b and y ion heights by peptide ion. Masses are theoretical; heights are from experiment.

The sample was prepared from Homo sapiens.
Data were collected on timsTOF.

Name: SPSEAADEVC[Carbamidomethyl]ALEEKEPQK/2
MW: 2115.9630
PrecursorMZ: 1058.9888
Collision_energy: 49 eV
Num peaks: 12
272.124 91 b3
401.167 53 b4
472.204 69 b5
501.267 51 y4
543.241 63 b6
629.362 100 y5
658.268 60 b7
886.379 12 b9
1000.531 64 y8
1071.568 41 y9
1231.599 77 y10
1459.710 68 y12

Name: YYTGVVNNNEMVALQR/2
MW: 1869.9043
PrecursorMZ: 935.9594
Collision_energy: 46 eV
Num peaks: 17
303.178 33 y2
327.134 100 b2
416.262 65 y3
428.182 42 b3
485.203 40 b4
487.299 100 y4
584.271 83 b5
586.367 25 y5
683.340 45 b6
717.408 71 y6
846.450 28 y7
960.493 48 y8
1074.536 32 y9
1188.579 47 y10
1287.647 8 y11
1386.716 32 y12
1443.737 32 y13

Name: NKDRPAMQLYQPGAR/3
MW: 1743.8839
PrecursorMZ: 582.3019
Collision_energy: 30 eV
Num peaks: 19
346.180 23 y6 2+
400.230 34 y4
407.205 19 b7 2+
466.751 21 y8 2+
471.235 29 b8 2+
514.273 32 b4
527.777 21 b9 2+
528.289 29 y5
609.308 23 b10 2+
673.338 25 b11 2+
682.363 13 b6
691.352 100 y6
694.367 22 y12 2+
751.880 34 y13 2+
804.436 31 y7
813.404 36 b7
932.495 10 y8
941.462 24 b8
1054.546 43 b9

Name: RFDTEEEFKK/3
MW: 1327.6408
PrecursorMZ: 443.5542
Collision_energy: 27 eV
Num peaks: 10
275.208 73 y2
304.177 35 b2
419.204 100 b3
422.276 57 y3
520.251 74 b4
551.319 42 y4
649.294 72 b5
680.361 34 y5
778.337 45 b6
907.379 15 b7

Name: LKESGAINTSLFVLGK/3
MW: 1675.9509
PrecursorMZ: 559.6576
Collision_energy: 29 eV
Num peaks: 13
242.186 75 b2
317.218 71 y3
338.723 96 y6 2+
416.287 70 y4
563.355 66 y5
586.320 50 b6
676.439 63 y6
699.404 23 b7
763.471 100 y7
813.446 23 b8
864.519 49 y8
978.562 81 y9
1001.526 62 b10